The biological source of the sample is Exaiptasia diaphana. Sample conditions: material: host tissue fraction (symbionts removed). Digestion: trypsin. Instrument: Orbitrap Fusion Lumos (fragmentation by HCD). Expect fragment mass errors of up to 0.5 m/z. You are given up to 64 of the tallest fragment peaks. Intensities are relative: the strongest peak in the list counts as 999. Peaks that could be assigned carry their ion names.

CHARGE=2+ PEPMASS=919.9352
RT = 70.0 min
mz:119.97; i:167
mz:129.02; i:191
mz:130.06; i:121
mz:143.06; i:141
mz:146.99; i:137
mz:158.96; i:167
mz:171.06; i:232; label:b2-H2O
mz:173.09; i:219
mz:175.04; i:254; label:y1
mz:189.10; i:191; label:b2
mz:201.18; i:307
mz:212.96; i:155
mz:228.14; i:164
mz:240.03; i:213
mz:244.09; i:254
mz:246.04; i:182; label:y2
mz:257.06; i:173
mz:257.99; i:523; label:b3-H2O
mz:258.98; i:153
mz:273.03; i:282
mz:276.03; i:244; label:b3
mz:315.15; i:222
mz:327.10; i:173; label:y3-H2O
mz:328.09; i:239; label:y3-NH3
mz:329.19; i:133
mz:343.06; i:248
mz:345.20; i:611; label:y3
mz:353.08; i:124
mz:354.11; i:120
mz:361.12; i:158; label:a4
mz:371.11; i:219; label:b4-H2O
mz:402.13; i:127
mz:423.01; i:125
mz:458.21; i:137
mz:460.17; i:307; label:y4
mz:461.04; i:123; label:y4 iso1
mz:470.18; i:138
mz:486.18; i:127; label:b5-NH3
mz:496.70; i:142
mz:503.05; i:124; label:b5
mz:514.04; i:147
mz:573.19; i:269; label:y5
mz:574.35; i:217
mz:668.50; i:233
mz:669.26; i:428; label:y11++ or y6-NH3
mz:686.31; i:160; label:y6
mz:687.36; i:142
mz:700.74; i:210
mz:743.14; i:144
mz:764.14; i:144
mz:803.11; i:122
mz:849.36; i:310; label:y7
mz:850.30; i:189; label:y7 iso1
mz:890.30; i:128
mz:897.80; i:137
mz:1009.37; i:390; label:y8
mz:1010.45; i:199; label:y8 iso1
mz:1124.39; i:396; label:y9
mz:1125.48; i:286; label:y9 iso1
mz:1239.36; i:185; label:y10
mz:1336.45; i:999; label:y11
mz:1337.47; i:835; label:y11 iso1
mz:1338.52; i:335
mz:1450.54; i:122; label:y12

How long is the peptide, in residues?
It contains 16 residues.

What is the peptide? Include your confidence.
TSSLNPDDC[Carbamidomethyl]YILDVAR (confidence 0.99)

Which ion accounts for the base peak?
At m/z 1336.45: y11, corresponding to the last 11 residues (PDDCYILDVAR), charge 1+.